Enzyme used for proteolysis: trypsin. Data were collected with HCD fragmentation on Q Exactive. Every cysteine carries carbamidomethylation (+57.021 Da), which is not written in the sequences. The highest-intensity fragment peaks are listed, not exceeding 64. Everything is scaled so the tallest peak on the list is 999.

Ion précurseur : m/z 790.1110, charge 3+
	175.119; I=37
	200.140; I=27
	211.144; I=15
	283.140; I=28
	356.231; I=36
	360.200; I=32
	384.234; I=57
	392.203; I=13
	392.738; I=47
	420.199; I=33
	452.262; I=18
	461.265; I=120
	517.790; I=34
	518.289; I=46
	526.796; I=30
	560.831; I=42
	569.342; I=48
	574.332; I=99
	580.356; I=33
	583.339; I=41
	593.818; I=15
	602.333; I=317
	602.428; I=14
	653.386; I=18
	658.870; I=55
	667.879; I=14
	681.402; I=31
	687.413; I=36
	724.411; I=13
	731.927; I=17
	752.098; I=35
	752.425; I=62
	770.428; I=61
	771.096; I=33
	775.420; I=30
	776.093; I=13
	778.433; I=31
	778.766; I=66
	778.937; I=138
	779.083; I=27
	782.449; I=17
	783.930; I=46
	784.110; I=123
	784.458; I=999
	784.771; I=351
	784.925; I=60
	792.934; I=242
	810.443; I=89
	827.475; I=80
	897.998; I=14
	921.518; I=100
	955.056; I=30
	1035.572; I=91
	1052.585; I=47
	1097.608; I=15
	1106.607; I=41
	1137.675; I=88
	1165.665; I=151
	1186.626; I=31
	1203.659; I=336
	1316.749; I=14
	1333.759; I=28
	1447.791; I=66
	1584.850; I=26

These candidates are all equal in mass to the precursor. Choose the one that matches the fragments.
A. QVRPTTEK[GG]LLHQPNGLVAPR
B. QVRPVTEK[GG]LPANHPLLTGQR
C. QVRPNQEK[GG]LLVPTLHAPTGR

Which one? B, QVRPVTEK[GG]LPANHPLLTGQR. Matched b and y ion counts: 3 for A, 30 for B and 3 for C.

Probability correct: 99%
Peak annotations: 175.119 [y1] | 200.140 [a2] | 211.144 [int(LP)] | 283.140 [int(PAN)] | 356.231 [int(K[GG]L)] | 360.200 [y3] | 384.234 [b3] | 392.738 [y7++] | 420.199 [int(PANH)] | 452.262 [y8-H2O++] | 461.265 [y8++] | 517.790 [b8-H2O++] | 518.289 [y9++] | 526.796 [b8++] | 574.332 [y5] | 580.356 [b5] | 583.339 [b9++] | 593.818 [y11-NH3++] | 602.333 [y11++] | 658.870 [y12++] | 681.402 [b6] | 687.413 [y6] | 724.411 [b12++] | 782.449 [a7] | 783.930 [b13-H2O++] | 784.110 [prec-H2O+++] | 784.458 [y7] | 792.934 [b13++] | 810.443 [b7] | 897.998 [b15++] | 921.518 [y8] | 1035.572 [y9] | 1052.585 [b8] | 1097.608 [b19++] | 1106.607 [y10] | 1137.675 [a9] | 1165.665 [b9] | 1186.626 [y11-NH3] | 1203.659 [y11] | 1316.749 [y12] | 1333.759 [b11] | 1447.791 [b12] | 1584.850 [b13]